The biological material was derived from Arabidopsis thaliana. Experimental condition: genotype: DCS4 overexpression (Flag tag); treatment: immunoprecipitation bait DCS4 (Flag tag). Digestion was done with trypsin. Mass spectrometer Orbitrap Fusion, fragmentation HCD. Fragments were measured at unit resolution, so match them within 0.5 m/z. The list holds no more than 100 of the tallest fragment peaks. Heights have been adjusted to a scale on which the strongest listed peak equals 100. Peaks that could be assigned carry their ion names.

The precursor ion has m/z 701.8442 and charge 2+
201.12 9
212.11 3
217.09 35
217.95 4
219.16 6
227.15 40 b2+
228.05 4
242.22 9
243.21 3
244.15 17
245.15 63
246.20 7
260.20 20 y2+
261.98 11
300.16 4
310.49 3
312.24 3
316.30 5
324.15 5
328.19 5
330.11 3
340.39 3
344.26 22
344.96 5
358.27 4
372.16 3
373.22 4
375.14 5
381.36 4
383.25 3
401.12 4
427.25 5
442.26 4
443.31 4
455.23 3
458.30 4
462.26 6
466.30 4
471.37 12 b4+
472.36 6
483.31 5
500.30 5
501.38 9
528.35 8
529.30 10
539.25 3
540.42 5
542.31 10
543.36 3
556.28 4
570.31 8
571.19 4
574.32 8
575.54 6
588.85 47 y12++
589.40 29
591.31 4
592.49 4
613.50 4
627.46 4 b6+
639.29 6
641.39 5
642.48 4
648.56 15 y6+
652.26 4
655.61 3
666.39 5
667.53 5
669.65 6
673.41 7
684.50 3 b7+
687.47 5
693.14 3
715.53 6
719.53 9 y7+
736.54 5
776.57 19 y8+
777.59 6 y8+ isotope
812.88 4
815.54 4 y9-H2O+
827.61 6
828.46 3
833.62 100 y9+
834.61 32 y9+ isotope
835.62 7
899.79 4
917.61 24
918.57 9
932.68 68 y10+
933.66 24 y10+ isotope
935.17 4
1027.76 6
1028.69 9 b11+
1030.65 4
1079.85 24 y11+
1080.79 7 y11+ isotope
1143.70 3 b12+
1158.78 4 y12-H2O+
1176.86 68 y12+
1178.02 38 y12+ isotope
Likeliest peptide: PEPFVGGAGESDIK
Confidence: secure, 99%
Other contenders: none
Mods: none; Chemical formula: C62H95N15O22; Monoisotopic mass: 1401.6776 Da; Precursor error: -2.7 ppm; Backbone bonds with an ion: 9 of 13; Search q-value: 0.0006; Specificity: one end was not made by the enzyme; Order not shown by the fragments: P1-E2, G9-S11, I13-K14